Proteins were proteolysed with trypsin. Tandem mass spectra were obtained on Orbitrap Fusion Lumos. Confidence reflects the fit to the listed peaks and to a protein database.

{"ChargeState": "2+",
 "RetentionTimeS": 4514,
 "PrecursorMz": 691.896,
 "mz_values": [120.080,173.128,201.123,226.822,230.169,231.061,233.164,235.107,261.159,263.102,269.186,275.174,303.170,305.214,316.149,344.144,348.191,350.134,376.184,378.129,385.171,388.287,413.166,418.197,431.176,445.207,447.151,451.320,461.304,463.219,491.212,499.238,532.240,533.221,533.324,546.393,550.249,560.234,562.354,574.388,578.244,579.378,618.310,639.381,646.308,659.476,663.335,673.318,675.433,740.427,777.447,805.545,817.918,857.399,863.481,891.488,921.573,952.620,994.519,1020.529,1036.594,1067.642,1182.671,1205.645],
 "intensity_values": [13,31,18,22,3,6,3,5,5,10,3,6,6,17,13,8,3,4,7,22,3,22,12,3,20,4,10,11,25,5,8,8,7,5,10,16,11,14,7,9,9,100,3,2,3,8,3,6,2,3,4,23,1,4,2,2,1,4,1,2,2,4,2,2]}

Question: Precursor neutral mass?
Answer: 1381.777 Da, from (m/z − 1.00728) × 2.

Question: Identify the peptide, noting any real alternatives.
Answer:
- SLDDFLIK[TMTpro]Q (prob. 98%)

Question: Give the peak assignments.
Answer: 579.378 y2, 173.128 a2, 805.545 y4, 378.129 DDF internal, 431.176 b4, 201.123 b2, 305.214 cleaved tag, 546.393 IK[TMTpro] internal, 560.234 b5-H2O, 316.149 b3, 120.080 imm. F, 413.166 b4-H2O, 550.249 a5, 263.102 DF internal, 578.244 b5, 659.476 LIK[TMTpro] internal, 491.212 LDDF internal, 344.144 LDD internal, 562.354 y2-NH3, 376.184 DFL internal, 673.318 b6-H2O, 231.061 DD internal, 235.107 DF-CO internal, 261.159 FL internal, 952.620 y5, 1067.642 y6, 233.164 FL-CO internal, 1182.671 y7, 639.381 y8-H2O^2, 675.433 y3-NH3

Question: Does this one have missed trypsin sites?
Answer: missed=1; after K8.